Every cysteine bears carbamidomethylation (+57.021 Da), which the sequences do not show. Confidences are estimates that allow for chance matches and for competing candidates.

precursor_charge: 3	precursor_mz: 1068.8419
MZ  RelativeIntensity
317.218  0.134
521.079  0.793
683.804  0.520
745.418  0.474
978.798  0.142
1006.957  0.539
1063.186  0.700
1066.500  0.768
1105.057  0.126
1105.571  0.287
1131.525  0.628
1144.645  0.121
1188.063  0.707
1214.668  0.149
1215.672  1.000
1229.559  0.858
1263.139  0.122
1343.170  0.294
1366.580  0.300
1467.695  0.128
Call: GTLTEDNVLHISEGSTALHYGQQCFEGLK
P(correct): 60%
Runners-up: other (confidence 40%)
Measured neutral mass: 3203.504 Da
Annotated peaks: 317.218 (y3); 683.804 (y11++); 1063.186 (precursor-NH3+++); 1066.500 (y9); 1131.525 (y20++); 1188.063 (y21++); 1229.559 (y10)

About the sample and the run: The sample was sourced from Pseudomonas putida KT2440. The digesting enzyme was trypsin. Instrument used: LTQ Orbitrap XL.